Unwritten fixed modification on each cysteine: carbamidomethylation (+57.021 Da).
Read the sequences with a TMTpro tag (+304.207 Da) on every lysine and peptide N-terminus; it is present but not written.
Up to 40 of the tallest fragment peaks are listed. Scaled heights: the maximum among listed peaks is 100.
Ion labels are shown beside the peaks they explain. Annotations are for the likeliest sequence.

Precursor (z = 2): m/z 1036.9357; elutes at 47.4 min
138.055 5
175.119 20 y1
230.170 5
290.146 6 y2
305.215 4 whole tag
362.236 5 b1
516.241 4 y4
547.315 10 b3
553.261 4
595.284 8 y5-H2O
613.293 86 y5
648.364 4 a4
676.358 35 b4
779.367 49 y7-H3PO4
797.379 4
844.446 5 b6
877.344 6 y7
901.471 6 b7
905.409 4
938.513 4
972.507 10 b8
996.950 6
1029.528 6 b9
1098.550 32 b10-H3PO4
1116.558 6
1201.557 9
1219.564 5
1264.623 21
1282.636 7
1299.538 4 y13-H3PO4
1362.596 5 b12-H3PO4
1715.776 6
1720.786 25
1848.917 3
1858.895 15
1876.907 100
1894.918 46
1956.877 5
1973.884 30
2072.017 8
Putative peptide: GGQEPAGAGS(ph)PS(ph)PPEDR
Reliability: firm
Mods: phosphorylation on S10 and phosphorylation on S12
Elemental formula: C73[13C]7H128N22[15N]2O36P2
Theoretical neutral mass: 2071.8574 Da
Matched intensity: 49%

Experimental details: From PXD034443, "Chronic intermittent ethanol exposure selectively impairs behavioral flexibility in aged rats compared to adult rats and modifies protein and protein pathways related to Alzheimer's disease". Organism(s): Rattus norvegicus. Sample details: material: hippocampus; time: young adult (8 weeks old at start); extract: phosphopeptide enrichment; tmt mix: ethanol gavage and water gavage rats; fraction: 3. Proteolytic enzyme: trypsin. The data come from Q Exactive HF.